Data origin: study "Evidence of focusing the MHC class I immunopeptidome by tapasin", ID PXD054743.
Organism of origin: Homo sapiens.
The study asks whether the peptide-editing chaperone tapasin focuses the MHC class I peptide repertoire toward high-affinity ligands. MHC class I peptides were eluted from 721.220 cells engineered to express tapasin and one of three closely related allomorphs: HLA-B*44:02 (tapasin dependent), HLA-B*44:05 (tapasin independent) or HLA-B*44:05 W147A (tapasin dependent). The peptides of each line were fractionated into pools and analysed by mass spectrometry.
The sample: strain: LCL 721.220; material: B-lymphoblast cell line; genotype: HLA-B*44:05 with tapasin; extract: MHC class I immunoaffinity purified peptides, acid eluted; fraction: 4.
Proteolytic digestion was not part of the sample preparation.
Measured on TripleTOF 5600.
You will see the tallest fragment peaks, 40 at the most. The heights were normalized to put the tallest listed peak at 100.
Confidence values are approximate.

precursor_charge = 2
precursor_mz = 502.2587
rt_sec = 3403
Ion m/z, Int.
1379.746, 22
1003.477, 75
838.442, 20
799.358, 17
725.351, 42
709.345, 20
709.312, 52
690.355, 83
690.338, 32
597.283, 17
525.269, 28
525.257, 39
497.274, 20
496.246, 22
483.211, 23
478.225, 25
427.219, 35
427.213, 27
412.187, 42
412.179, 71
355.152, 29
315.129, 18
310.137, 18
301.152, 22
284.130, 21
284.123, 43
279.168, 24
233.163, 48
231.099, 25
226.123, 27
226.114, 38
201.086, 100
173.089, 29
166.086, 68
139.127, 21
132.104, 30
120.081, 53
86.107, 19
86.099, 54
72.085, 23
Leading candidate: EANPLLEAF
Confidence in the match: 40%
Alternatives: EANPILEAF (prob. 40%)
Peak labels (best match): y1+ at 166.09, b2+ at 201.09, b3+ at 315.13, b4+ at 412.18, b5+ at 525.27, b8+ at 838.44, a2+ at 173.09, a5+ at 497.27, immonium L/I at 86.10, immonium F at 120.08